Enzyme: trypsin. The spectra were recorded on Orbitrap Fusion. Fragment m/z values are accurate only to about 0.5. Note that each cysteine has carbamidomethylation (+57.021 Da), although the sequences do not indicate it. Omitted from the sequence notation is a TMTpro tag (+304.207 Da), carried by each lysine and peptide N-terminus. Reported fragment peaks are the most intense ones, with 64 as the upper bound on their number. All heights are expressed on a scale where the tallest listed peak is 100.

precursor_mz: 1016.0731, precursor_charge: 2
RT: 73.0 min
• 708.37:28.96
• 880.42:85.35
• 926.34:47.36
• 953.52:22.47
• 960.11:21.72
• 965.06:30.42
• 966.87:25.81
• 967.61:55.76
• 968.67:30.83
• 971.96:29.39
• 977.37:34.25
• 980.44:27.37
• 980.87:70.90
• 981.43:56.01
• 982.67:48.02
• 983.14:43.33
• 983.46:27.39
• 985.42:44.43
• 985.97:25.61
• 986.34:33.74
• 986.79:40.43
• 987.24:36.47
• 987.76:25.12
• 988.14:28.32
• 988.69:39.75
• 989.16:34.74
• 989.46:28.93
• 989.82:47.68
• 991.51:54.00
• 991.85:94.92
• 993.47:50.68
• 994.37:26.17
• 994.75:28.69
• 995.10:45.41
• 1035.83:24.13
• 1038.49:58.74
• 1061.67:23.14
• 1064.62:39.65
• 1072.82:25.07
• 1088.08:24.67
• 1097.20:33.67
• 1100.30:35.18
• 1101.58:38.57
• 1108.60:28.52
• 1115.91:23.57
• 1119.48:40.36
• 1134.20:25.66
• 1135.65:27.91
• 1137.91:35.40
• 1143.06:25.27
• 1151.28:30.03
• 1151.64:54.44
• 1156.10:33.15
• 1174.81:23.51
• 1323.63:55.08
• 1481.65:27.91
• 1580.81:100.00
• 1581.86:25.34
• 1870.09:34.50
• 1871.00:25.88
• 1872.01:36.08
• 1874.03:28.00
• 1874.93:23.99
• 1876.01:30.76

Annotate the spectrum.
* 880.42 = y5
* 993.47 = y6
* 1064.62 = y7
* 1135.65 = y8
* 1323.63 = y10
* 708.37 = b4
* 967.61 = b7
* 1038.49 = b8
* 1151.64 = b9
* 1481.65 = b12
* 1580.81 = b13
* 968.67 = b7 M+1
* 994.37 = y6 M+1
* 1581.86 = b13 M+1

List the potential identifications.
STSQSTAALGCLVK (secure, 99%)

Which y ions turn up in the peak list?
y5, y6, y7, y8 and y10.

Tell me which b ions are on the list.
b4, b7, b8, b9, b12 and b13.